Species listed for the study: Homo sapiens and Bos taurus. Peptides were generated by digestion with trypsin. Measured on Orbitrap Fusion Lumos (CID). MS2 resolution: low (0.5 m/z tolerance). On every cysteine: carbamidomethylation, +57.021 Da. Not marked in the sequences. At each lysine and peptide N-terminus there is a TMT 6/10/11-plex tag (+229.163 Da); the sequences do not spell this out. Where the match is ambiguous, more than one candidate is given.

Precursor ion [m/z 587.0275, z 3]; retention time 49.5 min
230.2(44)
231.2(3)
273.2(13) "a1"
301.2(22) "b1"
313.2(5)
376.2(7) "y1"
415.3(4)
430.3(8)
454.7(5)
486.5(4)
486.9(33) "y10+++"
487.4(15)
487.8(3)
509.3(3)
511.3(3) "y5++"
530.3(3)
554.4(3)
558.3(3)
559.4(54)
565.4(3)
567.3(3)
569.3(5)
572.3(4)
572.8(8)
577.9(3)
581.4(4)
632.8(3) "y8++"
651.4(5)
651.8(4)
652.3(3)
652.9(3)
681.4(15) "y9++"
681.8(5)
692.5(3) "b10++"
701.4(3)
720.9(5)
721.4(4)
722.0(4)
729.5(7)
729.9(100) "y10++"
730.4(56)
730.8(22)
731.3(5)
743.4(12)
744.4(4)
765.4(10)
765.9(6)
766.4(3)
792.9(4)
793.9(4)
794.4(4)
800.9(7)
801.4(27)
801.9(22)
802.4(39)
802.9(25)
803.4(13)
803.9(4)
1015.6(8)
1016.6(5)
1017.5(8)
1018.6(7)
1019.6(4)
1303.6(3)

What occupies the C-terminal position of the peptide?
K, that is, lysine.

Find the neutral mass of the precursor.
1758.061 Da, the result of (m/z minus 1.00728) times 3.

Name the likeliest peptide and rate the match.
* APPAATNSSKK, probability 99%

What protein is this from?
Nucleolar transcription factor 1 (UBTF, P17480, Homo sapiens), residues 550 to 560.